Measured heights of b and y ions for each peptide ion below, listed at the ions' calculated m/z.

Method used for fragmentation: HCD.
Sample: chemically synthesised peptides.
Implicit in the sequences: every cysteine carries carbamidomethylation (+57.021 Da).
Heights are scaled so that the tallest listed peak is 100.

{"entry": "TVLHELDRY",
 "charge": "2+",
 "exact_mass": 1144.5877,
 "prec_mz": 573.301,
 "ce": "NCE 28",
 "mass": [473.243, 416.701, 695.336, 832.395, 201.123, 945.479, 566.293, 338.182, 451.266, 482.764, 522.777, 580.309, 314.207, 453.209, 182.081, 808.420, 693.393],
 "abundance": [100, 93, 62, 59, 54, 44, 26, 14, 13, 10, 9, 9, 6, 6, 5, 5, 2],
 "ann": ["y7 2+", "y6 2+", "y5", "y6", "b2", "y7", "y4", "y2", "b4", "b8 2+", "y8 2+", "b5", "b3", "y3", "y1", "b7", "b6"]}

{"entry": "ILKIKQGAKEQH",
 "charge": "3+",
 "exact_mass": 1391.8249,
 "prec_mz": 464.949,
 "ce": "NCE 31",
 "mass": [583.836, 640.378, 156.077, 519.788, 463.246, 669.331, 227.175, 925.485, 399.199, 413.178, 355.270, 541.273, 797.390, 284.135, 468.354, 555.356, 619.385],
 "abundance": [100, 58, 40, 31, 19, 13, 12, 10, 5, 5, 4, 4, 4, 3, 3, 3, 3],
 "ann": ["y10 2+", "y11 2+", "y1", "y9 2+", "y8 2+", "y6", "b2", "y8", "y7 2+", "y3", "b3", "y4", "y7", "y2", "b4", "b10 2+", "b11 2+"]}

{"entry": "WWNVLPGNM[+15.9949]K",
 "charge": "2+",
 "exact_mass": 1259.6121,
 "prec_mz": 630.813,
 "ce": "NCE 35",
 "mass": [562.265, 373.166, 675.349, 487.209, 888.461, 774.418, 465.213, 294.148, 408.191, 586.277, 1074.540, 147.113],
 "abundance": [100, 21, 19, 14, 13, 7, 6, 5, 5, 3, 3, 2],
 "ann": ["y5", "b2", "y6", "b3", "y8", "y7", "y4", "y2", "y3", "b4", "y9", "y1"]}

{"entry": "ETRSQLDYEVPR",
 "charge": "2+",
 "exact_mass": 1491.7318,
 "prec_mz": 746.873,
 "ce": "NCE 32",
 "mass": [682.352, 663.346, 830.400, 371.240, 1122.506, 272.172, 1106.548, 1221.575, 778.373, 175.119, 891.457, 993.464, 387.199, 631.828, 1019.516, 500.283, 474.231, 561.757, 715.373, 602.289, 1318.627, 446.232, 497.235],
 "abundance": [100, 77, 56, 29, 29, 23, 17, 15, 13, 10, 10, 7, 6, 6, 6, 4, 3, 3, 3, 2, 2, 1, 1],
 "ann": ["y11 2+", "y5", "b7", "y3", "b9", "y2", "y9", "b10", "y6", "y1", "y7", "b8", "b3", "y10 2+", "y8", "y4", "b4", "b9 2+", "b6", "b5", "b11", "y7 2+", "b8 2+"]}

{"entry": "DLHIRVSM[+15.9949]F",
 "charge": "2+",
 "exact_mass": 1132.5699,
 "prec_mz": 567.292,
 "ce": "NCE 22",
 "mass": [453.237, 484.753, 166.086, 768.407, 366.177, 509.779, 655.323, 968.498, 905.466, 479.261, 635.362, 734.431, 313.122, 400.154, 821.463, 499.222, 240.134, 411.235],
 "abundance": [100, 61, 59, 38, 28, 28, 21, 20, 14, 10, 10, 9, 8, 7, 7, 5, 4, 4],
 "ann": ["y7 2+", "b8 2+", "y1", "y6", "b3", "y8 2+", "y5", "b8", "y7", "b4", "b5", "b6", "y2", "y3", "b7", "y4", "b4 2+", "b7 2+"]}

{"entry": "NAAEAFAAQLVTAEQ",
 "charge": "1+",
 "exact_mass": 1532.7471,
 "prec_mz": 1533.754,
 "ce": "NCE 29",
 "mass": [987.489, 874.405, 746.347, 675.310, 1086.558, 604.273, 457.204, 788.415, 448.204, 386.167, 1187.605, 859.452, 1387.685, 257.124, 547.272, 276.119, 660.356, 1258.643, 930.489, 147.076, 186.087],
 "abundance": [100, 62, 48, 46, 34, 29, 22, 12, 10, 9, 8, 7, 6, 5, 5, 4, 4, 4, 3, 2, 2],
 "ann": ["b10", "b9", "b8", "b7", "b11", "b6", "b5", "y7", "y4", "b4", "b12", "y8", "b14", "b3", "y5", "y2", "y6", "b13", "y9", "y1", "b2"]}

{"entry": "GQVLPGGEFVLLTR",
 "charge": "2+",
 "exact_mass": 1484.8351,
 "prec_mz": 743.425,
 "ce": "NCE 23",
 "mass": [1088.610, 285.156, 398.240, 544.809, 601.351, 186.087, 1201.694, 991.557, 1300.762, 276.167, 495.293, 502.335, 650.885, 748.472, 934.536],
 "abundance": [100, 48, 30, 19, 16, 11, 9, 3, 3, 1, 1, 1, 1, 1, 1],
 "ann": ["y10", "b3", "b4", "y10 2+", "y11 2+", "b2", "y11", "y9", "y12", "y2", "b5", "y4", "y12 2+", "y6", "y8"]}

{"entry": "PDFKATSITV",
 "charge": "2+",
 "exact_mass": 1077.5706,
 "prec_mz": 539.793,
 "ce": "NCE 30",
 "mass": [219.134, 860.451, 118.086, 481.253, 213.087, 747.367, 660.335, 961.499, 488.250, 866.498, 981.525, 430.729, 559.287, 360.155, 374.187],
 "abundance": [100, 41, 23, 20, 14, 14, 11, 10, 8, 8, 8, 7, 6, 5, 3],
 "ann": ["y2", "b8", "y1", "b9 2+", "b2", "b7", "b6", "b9", "b4", "y8", "y9", "b8 2+", "b5", "b3", "b7 2+"]}

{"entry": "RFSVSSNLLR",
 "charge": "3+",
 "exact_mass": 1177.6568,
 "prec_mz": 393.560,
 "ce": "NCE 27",
 "mass": [391.209, 401.287, 490.277, 288.203, 175.119, 515.330, 602.362, 689.394, 577.309, 778.384, 304.177, 201.147, 438.251, 289.158, 301.685],
 "abundance": [100, 96, 78, 77, 65, 56, 49, 40, 25, 25, 16, 5, 5, 4, 4],
 "ann": ["b3", "y3", "b4", "y2", "y1", "y4", "y5", "y6", "b5", "b7", "b2", "y3 2+", "y8 2+", "b5 2+", "y5 2+"]}

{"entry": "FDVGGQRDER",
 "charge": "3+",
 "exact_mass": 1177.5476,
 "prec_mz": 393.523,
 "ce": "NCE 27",
 "mass": [458.733, 516.247, 409.199, 304.162, 263.103, 175.119, 380.690, 419.193],
 "abundance": [100, 86, 46, 18, 15, 11, 3, 2],
 "ann": ["y8 2+", "y9 2+", "y7 2+", "y2", "b2", "y1", "b7 2+", "b4"]}

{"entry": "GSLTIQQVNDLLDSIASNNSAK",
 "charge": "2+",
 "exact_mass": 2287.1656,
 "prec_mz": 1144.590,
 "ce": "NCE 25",
 "mass": [1461.718, 691.337, 1006.480, 620.300, 1119.564, 1560.786, 891.453, 827.462, 1688.845, 1816.904, 908.955, 359.193, 1232.648, 1347.675, 533.268, 728.394, 419.225, 472.277, 804.421, 965.497, 1169.616, 305.182, 600.335, 1056.532, 1282.700, 1397.727, 1016.021, 941.505, 1597.843, 1668.880, 147.113, 218.150, 1072.563, 1484.759, 258.145, 1929.988],
 "abundance": [100, 97, 74, 69, 54, 54, 49, 40, 37, 37, 34, 29, 26, 26, 23, 23, 20, 20, 17, 17, 17, 14, 14, 14, 14, 14, 11, 9, 9, 9, 6, 6, 6, 6, 3, 3],
 "ann": ["y14", "y7", "y10", "y6", "y11", "y15", "y9", "b8", "y16", "y17", "y17 2+", "b4", "y12", "y13", "y5", "b7", "y4", "b5", "y8", "y18 2+", "b11", "y3", "b6", "b10", "b12", "b13", "y19 2+", "b9", "b15", "b16", "y1", "y2", "y20 2+", "b14", "b3", "y18"]}

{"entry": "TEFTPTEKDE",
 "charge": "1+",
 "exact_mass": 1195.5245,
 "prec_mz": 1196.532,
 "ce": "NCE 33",
 "mass": [718.325, 231.098, 391.182, 378.166, 520.225, 479.214, 819.373, 621.273, 1049.479, 966.441, 263.087, 576.266, 677.314, 806.357],
 "abundance": [100, 60, 45, 25, 22, 15, 14, 10, 7, 5, 3, 3, 2, 2],
 "ann": ["y6", "b2", "y3", "b3", "y4", "b4", "y7", "y5", "b9", "y8", "y2", "b5", "b6", "b7"]}

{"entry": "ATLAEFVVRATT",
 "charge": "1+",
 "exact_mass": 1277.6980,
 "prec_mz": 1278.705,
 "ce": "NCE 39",
 "mass": [357.213, 486.256, 286.176, 793.457, 633.324, 987.562, 173.092, 732.393, 448.251, 547.320, 646.388, 1159.647, 993.536, 1058.599],
 "abundance": [100, 95, 79, 58, 54, 46, 33, 23, 21, 18, 14, 12, 5, 5],
 "ann": ["b4", "b5", "b3", "y7", "b6", "b9", "b2", "b7", "y4", "y5", "y6", "b11", "y9", "b10"]}

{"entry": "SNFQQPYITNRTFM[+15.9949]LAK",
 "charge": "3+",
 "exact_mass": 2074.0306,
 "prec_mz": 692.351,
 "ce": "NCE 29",
 "mass": [735.892, 202.082, 799.922, 349.151, 863.951, 937.485, 147.113, 477.209, 687.366, 218.150, 549.292, 1470.777, 605.268, 605.834, 1097.577, 331.234, 625.338, 675.333, 996.530, 1373.725],
 "abundance": [100, 46, 26, 22, 19, 18, 7, 7, 7, 6, 6, 5, 4, 4, 4, 3, 1, 1, 1, 1],
 "ann": ["y12 2+", "b2", "y13 2+", "b3", "y14 2+", "y15 2+", "y1", "b4", "y11 2+", "y2", "y9 2+", "y12", "b5", "y10 2+", "y9", "y3", "y5", "b11 2+", "y8", "y11"]}